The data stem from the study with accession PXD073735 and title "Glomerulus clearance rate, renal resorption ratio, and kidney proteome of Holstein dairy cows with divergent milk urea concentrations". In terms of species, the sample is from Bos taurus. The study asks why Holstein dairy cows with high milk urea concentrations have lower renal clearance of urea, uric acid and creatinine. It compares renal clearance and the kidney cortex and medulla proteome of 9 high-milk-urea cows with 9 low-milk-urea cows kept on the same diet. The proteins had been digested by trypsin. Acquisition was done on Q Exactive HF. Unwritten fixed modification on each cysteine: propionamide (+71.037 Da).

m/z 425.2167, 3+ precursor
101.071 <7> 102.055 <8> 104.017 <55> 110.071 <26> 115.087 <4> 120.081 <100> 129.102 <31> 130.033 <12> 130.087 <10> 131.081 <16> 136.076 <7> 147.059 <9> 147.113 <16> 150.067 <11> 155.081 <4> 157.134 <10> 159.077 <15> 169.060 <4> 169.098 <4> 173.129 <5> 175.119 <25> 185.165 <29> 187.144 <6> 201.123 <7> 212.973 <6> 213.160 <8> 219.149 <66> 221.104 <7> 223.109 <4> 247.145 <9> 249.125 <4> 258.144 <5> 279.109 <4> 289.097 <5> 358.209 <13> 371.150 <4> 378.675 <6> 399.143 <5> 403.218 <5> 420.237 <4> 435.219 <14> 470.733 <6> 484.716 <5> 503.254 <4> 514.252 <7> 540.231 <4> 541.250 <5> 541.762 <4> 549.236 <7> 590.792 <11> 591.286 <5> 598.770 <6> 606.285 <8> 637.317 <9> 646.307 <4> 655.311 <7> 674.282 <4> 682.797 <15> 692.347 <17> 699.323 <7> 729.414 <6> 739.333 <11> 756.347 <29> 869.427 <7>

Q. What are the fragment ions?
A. 147.113 -> y1; 131.081 -> y2^2; 358.209 -> y3; 699.323 -> y6; 756.347 -> y7; 378.675 -> y7^2; 869.427 -> y8; 435.219 -> y8^2; 470.733 -> y9^2; 514.252 -> y10^2; 247.145 -> b2; 129.102 -> y1-H2O; 130.087 -> y1-NH3; 692.347 -> y7-CH4SO; 403.218 -> y8-CH4SO^2; 219.149 -> a2; 637.317 -> p^2; 159.077 -> SA internal; 258.144 -> VSA internal; 399.143 -> GGM[+15.9949]H internal; 110.071 -> imm(H); 120.081 -> imm(F)

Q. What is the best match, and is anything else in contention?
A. FVSAIGGM[+15.9949]HPNK
Probability correct: 99%
Other candidates: none close

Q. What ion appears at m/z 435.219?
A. Ion: y8^2. m/z: 435.219. Corresponds to the last 8 residues (IGGMHPNK), charge 2+.

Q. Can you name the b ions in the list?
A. b2.